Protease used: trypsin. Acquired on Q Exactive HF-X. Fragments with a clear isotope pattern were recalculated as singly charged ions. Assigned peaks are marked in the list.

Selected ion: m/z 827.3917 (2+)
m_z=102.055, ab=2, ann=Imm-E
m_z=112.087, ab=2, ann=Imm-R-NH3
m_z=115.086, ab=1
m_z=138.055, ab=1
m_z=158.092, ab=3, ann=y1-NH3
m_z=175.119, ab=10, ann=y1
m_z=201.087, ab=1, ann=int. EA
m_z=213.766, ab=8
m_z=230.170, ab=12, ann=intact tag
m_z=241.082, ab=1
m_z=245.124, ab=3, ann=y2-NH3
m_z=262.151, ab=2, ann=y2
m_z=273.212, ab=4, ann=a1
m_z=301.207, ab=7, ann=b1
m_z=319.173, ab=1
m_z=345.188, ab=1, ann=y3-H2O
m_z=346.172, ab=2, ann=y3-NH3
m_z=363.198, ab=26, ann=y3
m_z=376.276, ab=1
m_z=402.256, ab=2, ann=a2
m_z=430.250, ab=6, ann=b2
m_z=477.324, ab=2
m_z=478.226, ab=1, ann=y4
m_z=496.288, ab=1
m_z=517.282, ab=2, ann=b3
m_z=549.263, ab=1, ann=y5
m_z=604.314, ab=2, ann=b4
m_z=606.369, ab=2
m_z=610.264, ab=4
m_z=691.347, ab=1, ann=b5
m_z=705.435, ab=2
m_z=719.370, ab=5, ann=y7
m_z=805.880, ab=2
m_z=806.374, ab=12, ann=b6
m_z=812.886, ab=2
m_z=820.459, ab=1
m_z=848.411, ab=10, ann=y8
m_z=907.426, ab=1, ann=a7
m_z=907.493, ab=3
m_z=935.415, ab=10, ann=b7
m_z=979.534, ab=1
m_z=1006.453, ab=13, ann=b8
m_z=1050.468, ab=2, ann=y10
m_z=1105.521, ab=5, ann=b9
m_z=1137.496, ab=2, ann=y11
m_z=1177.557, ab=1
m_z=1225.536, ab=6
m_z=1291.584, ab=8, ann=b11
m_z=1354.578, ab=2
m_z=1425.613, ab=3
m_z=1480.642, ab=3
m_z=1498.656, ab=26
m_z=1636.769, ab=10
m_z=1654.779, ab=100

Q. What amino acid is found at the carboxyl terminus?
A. Arginine, i.e. R.

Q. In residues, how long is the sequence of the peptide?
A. Residues: 14.

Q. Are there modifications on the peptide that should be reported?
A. Yes, namely a TMT 6/10/11-plex tag on the N-terminus.

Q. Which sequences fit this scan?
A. (tmt)-AESSSDEAVADTSR, 99%